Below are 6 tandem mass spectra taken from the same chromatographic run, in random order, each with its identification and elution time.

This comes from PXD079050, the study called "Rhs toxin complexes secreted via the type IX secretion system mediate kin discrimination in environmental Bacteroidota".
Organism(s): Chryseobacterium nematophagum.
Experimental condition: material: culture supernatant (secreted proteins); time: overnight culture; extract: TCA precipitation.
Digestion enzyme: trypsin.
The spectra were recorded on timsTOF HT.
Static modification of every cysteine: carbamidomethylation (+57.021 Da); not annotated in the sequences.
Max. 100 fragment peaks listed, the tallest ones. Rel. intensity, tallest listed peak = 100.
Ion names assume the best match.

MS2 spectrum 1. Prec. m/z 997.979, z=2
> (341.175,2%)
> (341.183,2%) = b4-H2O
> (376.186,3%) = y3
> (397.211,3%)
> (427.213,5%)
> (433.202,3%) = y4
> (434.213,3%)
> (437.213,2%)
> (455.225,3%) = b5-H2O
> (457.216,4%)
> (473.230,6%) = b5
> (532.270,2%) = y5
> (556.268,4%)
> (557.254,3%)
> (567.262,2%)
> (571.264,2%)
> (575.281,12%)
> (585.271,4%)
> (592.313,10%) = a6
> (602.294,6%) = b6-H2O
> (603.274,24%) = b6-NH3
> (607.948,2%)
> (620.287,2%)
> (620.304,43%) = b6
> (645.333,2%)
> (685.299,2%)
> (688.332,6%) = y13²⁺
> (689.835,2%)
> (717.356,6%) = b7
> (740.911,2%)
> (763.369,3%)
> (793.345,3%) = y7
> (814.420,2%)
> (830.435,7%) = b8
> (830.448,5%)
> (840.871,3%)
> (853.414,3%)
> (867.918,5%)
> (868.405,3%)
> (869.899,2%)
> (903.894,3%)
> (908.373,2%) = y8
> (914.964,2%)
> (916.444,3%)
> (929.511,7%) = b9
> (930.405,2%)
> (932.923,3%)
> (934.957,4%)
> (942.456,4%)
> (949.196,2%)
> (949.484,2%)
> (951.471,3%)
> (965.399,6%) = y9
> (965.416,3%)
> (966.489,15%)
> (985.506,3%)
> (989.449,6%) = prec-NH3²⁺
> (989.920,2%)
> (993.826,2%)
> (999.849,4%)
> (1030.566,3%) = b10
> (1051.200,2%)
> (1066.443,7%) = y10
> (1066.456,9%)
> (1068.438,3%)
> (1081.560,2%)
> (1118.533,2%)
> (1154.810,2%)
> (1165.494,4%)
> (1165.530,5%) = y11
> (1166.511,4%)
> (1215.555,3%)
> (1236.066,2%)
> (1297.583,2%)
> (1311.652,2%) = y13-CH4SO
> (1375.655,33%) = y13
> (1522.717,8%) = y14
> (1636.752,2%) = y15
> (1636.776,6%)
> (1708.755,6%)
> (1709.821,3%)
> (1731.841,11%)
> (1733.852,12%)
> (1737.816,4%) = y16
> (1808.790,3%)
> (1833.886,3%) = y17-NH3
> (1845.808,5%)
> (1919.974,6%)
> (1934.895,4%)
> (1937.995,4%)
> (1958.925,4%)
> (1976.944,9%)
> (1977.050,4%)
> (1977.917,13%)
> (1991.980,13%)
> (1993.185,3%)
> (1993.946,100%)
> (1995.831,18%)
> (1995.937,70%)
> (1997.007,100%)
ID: SGLTNFPIVTGDM(ox)NVGDNK (99%)
RT (min): 43.5

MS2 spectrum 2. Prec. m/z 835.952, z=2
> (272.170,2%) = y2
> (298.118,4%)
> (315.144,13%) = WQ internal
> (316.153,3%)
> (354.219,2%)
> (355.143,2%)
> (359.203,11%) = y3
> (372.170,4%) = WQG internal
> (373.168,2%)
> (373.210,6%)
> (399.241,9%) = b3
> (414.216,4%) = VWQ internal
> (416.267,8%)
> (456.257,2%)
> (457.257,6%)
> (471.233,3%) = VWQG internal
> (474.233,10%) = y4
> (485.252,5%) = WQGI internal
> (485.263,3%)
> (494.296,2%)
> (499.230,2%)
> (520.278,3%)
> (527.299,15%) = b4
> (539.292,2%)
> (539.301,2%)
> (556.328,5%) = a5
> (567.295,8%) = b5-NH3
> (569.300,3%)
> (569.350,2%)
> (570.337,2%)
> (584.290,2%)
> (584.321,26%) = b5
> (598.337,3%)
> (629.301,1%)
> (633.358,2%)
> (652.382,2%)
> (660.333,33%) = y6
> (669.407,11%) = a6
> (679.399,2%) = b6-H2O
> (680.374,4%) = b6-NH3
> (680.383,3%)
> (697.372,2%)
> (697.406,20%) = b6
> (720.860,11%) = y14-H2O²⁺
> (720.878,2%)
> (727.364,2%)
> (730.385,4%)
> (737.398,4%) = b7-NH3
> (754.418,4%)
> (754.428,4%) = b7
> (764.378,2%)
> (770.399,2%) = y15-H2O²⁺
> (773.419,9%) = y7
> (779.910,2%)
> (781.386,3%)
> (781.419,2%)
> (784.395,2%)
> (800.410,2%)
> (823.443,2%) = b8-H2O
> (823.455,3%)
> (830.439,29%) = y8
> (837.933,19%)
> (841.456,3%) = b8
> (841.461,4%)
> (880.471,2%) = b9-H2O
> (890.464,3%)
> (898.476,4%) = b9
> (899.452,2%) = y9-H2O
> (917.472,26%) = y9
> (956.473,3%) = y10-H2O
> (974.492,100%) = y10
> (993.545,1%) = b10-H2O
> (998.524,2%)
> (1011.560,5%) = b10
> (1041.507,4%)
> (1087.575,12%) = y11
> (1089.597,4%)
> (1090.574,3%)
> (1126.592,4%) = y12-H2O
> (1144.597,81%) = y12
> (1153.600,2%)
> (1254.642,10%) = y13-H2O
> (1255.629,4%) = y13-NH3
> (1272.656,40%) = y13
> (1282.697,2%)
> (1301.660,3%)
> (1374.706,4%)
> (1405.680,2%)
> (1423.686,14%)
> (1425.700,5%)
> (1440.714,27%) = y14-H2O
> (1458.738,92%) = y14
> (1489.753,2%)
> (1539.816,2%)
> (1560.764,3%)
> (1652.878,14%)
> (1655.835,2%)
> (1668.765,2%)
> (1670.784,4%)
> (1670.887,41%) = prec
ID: LVWQGIGSGISVDSPR (99%)
RT (min): 46.5

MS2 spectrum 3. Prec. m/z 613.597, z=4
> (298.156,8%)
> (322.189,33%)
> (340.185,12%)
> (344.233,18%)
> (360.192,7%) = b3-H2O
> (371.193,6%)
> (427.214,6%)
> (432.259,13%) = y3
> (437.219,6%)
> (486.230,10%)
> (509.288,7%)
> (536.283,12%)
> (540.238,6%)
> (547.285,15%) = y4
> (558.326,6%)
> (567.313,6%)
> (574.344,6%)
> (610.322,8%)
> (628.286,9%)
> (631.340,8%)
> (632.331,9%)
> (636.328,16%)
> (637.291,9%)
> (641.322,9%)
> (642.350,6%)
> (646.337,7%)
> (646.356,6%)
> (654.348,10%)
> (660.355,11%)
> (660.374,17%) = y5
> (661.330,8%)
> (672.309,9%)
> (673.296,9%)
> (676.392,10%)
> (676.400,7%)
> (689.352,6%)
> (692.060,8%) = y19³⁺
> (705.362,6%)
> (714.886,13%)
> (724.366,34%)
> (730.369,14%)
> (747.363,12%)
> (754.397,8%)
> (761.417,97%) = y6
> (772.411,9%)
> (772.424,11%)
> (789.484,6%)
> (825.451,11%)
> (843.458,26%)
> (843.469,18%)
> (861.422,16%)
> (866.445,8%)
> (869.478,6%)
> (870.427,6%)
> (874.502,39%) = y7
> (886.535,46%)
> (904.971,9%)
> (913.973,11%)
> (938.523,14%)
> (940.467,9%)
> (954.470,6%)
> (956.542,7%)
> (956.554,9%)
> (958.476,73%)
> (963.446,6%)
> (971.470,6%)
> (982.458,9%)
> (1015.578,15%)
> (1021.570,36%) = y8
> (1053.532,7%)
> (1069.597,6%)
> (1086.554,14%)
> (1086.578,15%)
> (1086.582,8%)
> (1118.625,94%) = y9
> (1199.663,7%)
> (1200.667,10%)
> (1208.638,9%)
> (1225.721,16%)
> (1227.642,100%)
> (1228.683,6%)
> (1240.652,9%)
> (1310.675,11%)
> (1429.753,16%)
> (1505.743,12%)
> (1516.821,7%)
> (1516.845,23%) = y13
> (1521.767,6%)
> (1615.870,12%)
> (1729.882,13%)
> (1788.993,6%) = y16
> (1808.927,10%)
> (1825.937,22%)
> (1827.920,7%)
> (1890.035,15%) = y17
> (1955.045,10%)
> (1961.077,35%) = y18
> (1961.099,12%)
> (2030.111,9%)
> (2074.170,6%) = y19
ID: YTIIATGSKPSTLPFITLDKER (99%)
RT (min): 46.0

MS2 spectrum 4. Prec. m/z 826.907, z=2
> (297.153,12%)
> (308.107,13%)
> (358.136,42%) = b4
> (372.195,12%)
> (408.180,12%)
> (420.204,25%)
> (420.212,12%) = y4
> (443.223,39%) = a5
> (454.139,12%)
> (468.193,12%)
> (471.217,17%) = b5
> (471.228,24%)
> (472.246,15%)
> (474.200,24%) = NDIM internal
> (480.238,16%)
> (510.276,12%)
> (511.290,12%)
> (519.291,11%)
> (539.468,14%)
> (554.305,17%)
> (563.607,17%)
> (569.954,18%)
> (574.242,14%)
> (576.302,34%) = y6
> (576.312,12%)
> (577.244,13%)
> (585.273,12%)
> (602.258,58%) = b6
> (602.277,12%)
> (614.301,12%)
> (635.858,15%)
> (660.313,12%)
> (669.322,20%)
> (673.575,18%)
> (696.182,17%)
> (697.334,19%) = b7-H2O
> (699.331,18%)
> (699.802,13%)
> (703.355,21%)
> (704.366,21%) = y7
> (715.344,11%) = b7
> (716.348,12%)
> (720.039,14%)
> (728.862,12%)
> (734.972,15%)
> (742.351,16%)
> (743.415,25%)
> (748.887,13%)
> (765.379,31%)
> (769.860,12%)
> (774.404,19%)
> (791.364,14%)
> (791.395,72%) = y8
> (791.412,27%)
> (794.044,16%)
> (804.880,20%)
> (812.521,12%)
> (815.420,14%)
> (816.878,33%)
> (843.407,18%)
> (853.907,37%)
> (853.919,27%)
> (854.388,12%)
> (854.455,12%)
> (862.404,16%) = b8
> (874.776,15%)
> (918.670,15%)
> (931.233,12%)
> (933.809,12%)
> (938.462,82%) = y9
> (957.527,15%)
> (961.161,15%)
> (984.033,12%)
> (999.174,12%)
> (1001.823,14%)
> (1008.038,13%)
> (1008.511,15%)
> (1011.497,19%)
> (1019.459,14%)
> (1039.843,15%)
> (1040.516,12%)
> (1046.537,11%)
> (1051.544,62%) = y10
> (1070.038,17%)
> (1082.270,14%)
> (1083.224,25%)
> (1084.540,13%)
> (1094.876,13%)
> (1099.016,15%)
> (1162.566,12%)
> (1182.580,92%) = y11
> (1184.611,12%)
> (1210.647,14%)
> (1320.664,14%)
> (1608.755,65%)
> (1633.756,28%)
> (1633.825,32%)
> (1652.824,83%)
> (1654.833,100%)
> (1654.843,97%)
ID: AGNDIMLFSQGVSEGK (99%)
RT (min): 42.5

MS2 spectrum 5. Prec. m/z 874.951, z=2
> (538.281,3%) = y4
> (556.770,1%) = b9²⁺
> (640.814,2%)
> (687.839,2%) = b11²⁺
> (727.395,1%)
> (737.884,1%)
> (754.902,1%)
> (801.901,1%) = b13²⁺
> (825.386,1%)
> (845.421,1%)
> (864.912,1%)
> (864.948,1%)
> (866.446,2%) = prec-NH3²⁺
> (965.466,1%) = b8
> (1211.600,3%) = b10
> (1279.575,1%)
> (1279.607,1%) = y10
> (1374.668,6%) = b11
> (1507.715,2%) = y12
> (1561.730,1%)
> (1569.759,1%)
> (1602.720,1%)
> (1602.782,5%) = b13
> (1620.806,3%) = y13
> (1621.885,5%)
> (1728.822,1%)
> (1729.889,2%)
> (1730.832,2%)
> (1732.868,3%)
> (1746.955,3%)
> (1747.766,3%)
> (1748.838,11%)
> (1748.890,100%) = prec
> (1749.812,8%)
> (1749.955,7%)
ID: KLDLHENDFVYVEK (99%)
RT (min): 34.7

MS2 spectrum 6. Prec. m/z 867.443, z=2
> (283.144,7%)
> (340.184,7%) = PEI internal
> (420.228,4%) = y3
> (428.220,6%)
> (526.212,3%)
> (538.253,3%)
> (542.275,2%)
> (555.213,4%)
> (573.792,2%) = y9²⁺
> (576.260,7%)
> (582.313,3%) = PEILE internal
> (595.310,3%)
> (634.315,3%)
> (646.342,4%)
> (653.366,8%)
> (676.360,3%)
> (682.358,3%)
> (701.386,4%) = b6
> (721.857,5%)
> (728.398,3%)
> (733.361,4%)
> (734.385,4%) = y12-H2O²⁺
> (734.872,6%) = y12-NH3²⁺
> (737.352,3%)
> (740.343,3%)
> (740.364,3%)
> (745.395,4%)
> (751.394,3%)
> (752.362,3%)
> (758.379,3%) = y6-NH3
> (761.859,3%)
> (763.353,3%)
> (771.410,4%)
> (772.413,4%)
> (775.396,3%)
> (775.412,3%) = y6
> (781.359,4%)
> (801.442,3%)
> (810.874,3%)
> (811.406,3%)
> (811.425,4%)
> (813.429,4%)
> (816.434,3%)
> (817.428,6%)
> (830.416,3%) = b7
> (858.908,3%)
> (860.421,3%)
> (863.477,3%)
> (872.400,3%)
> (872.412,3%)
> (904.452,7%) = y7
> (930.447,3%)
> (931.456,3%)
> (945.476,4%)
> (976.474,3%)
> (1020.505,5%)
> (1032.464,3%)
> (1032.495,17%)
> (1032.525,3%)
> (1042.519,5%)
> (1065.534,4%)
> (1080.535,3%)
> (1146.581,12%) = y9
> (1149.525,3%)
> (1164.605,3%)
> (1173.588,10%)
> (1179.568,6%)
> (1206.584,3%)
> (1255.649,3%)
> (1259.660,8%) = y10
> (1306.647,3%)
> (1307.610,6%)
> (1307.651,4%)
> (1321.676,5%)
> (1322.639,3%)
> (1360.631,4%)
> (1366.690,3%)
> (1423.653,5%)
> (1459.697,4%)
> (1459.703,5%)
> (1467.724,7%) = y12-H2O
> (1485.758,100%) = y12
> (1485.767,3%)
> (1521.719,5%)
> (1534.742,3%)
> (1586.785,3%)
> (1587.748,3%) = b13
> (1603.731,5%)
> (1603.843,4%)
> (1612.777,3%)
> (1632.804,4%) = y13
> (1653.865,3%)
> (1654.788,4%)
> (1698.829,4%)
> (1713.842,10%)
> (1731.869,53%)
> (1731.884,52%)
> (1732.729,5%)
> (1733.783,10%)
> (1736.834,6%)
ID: TFPEILEEQNISWK (99%)
RT (min): 51.7